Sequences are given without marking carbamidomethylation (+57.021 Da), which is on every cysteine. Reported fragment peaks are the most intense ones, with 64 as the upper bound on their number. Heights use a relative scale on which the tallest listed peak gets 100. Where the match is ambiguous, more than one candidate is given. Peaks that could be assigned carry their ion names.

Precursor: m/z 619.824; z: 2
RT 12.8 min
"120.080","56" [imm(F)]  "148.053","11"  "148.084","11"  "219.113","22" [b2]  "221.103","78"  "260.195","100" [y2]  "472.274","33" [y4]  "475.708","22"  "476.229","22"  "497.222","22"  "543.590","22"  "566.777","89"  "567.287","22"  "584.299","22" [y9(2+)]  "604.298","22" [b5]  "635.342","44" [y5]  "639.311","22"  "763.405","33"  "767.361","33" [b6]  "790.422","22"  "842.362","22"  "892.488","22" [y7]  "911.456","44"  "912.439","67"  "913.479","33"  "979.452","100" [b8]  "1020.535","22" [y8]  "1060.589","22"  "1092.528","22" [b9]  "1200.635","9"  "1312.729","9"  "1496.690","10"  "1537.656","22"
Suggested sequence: AFQEKYPDIK
How sure: 99%
Modifications: none
Matched intensity: 45%
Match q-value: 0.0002
Precursor neutral mass: 1237.633 Da
Order not shown by the fragments: E4-K5, P7-D8

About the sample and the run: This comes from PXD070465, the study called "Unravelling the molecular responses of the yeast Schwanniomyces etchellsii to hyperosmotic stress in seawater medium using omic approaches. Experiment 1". Cleavage enzyme: trypsin. Instrument for these spectra: TripleTOF 6600+.